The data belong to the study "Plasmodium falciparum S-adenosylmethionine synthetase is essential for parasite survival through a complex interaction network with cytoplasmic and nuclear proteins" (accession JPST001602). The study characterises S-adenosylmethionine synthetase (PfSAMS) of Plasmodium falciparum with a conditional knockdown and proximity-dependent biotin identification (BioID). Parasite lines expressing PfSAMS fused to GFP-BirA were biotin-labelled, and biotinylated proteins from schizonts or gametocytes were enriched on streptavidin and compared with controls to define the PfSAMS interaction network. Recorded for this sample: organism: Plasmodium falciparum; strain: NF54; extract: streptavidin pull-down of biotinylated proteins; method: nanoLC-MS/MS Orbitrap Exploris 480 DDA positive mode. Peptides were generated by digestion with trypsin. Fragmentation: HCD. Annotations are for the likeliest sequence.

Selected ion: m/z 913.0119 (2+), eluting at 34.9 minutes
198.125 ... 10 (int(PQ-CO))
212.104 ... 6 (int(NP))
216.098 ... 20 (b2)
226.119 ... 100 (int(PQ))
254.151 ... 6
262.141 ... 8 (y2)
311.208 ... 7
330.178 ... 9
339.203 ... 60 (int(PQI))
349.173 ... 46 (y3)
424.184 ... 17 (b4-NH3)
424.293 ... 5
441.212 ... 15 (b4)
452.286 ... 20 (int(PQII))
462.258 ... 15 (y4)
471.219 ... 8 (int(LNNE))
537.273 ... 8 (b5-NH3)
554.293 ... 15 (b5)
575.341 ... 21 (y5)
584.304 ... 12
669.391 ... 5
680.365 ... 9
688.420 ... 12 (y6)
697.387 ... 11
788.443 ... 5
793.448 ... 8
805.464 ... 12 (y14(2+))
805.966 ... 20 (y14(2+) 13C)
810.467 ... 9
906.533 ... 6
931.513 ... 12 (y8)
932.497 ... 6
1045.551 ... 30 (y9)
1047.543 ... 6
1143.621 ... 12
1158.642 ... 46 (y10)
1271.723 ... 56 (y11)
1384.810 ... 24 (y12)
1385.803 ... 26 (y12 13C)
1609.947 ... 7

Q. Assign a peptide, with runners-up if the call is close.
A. TNPQIILNNEILISDK
How sure: 0.99

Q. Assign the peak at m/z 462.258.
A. Peak m/z 462.258 -> y4: the last 4 residues (ISDK), charge 1+.

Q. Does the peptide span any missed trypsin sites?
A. No missed cleavages.

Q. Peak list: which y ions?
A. y2, y3, y4, y5, y6, y8, y9, y10, y11, y12 and y14.